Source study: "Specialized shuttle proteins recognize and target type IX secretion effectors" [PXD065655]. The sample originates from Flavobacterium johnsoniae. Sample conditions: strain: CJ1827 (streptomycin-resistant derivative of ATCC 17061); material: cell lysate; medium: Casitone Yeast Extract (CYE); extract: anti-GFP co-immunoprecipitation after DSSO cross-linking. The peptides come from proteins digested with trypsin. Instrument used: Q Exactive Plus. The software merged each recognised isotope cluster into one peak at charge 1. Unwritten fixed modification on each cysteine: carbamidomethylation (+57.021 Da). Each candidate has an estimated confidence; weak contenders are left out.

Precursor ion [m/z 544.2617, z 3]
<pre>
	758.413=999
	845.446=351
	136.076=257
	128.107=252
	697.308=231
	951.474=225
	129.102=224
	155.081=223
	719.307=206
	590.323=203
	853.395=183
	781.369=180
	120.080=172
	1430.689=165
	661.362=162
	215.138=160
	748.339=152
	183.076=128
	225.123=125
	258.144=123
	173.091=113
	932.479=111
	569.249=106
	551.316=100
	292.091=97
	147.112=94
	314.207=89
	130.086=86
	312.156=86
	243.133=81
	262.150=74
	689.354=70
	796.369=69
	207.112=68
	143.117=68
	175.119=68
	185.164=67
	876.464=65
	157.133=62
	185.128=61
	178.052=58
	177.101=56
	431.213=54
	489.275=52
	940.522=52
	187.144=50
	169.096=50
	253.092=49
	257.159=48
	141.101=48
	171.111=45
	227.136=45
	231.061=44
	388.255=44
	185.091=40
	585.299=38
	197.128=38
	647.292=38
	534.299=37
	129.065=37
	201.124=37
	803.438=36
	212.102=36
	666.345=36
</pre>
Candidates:
1. EAGADHVGLDDYLQK, probability 99%
Monoisotopic mass: 1629.7635 Da
Cleavages seen: 7 of 14
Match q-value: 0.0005
Explained peaks:
| m/z | ion |
|---|---|
| 129.102 | y1-H2O |
| 130.086 | y1-NH3 |
| 136.076 | Imm-Y |
| 147.112 | y1 |
| 173.091 | a2 |
| 183.076 | b2-H2O |
| 257.159 | y2-H2O |
| 258.144 | y2-NH3 |
| 388.255 | y3 |
| 551.316 | y4 |
| 585.299 | y10-H2O^2 |
| 666.345 | y5 |
| 719.307 | b8-H2O |
| 781.369 | y6 |
| 951.474 | y8 |
| 1430.689 | y13 |